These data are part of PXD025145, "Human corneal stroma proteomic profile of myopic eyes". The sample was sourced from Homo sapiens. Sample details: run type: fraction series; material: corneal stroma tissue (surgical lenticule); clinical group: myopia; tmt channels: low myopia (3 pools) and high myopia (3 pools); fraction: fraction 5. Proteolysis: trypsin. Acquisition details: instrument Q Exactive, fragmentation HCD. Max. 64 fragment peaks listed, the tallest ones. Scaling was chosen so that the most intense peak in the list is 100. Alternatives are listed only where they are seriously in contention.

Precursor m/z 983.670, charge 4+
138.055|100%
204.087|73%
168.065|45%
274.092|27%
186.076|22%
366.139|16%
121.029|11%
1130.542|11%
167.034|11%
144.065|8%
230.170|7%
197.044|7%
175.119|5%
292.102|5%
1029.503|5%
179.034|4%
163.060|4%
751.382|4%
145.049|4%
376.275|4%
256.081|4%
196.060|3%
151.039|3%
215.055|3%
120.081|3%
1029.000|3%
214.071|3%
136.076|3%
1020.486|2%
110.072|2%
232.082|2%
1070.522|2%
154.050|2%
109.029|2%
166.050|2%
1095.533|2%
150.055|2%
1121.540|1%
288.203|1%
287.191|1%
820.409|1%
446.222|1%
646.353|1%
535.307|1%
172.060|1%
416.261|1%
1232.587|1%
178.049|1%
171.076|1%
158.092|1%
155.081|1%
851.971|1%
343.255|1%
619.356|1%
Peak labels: y1 (175.119), y2 (288.203), y3 (416.261), y5 (646.353), y7²⁺ (446.222), b1 (287.191), b3 (535.307), b5 (751.382), b8 (1095.533), y1-NH3 (158.092), HexNAc fragment oxonium (138.055), HexNAc fragment oxonium (144.065), HexNAc-2H2O oxonium (168.065), HexNAc-H2O oxonium (186.076), HexNAc oxonium (204.087), NeuAc-H2O oxonium (274.092), NeuAc oxonium (292.102), HexHexNAc oxonium (366.139), Y0²⁺ (1029.000), Y1²⁺ (1130.542), F immonium (120.081), whole tag (230.170), Y0²⁺ iso1 (1029.503)
Likeliest peptide: [TMT6plex]-GTFTDC[Carbamidomethyl]ALAN[Glycan:HexNAc3Hex6NeuAc1]MTEQIR as its M+2 isotope [0.90]
Molecular formula: C154[13C]4H258N27[15N]O82S2
Theoretical neutral mass: 3928.6425 Da
Intensity explained: 79%
Bond coverage: 9 of 15
Source protein: Collagen alpha-2(VI) chain (COL6A2, P12110)
Position in protein: 131-146